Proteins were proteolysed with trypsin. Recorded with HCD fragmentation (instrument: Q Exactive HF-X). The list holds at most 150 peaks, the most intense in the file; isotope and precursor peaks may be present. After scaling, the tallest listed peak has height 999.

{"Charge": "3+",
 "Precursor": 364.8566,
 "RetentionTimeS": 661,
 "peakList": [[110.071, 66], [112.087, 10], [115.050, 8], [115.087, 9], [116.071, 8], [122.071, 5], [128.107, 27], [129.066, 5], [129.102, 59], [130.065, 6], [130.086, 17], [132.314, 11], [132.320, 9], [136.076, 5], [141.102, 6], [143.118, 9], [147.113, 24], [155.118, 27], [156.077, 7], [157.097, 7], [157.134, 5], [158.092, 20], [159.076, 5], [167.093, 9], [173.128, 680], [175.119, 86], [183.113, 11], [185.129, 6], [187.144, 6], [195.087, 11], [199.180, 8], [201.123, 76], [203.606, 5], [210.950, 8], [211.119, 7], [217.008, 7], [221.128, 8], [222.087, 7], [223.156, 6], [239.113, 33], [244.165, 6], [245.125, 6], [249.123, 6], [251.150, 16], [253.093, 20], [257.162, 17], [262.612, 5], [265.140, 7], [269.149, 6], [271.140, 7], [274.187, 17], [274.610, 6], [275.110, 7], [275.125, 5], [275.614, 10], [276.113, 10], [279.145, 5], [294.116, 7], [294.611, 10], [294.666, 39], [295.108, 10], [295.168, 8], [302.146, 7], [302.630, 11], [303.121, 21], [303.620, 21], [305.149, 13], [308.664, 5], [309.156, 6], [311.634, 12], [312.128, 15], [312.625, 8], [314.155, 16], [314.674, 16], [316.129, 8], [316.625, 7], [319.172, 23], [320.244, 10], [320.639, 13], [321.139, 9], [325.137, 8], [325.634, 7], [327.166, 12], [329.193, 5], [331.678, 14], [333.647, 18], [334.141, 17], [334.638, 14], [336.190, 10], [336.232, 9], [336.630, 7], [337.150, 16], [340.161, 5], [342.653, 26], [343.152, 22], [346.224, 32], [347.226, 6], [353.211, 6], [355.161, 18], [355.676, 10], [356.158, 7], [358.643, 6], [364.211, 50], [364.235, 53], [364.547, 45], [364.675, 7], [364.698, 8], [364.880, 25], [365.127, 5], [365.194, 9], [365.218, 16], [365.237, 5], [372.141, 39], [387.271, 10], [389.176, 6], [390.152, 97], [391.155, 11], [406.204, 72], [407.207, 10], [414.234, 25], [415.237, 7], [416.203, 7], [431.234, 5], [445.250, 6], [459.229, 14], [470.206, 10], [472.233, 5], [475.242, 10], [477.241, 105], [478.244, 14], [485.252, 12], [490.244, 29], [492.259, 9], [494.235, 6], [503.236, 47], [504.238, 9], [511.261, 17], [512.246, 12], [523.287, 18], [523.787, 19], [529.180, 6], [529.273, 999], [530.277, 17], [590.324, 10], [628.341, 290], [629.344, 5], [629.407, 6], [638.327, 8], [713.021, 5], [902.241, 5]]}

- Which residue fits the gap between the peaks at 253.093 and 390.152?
  The interval measures 137.059 and matches histidine (H), residue mass 137.059.

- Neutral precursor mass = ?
  M = (m/z − 1.00728) × 3 = 1091.548 Da.

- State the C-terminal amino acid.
  Arginine, i.e. R.

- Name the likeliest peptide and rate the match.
  1. DHHLIASGSR (high, 99%)

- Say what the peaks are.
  [(110.071, "imm H"), (112.087, "imm R-NH3"), (158.092, "y1-NH3"), (175.119, "y1"), (203.606, "y4 2+"), (245.125, "y2-NH3"), (253.093, "b2"), (302.146, "y3-NH3"), (308.664, "b5 2+"), (319.172, "y3"), (372.141, "b3-H2O"), (389.176, "y4-NH3"), (390.152, "b3"), (391.155, "b3 iso1"), (406.204, "y4"), (407.207, "y4 iso1"), (459.229, "y5-H2O"), (475.242, "a4"), (477.241, "y5"), (478.244, "y5 iso1"), (503.236, "b4"), (504.238, "b4 iso1"), (590.324, "y6")]

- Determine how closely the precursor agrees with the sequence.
  Expected m/z 364.8563; deviation +0.7 ppm.

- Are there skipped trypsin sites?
  Missed sites: 0.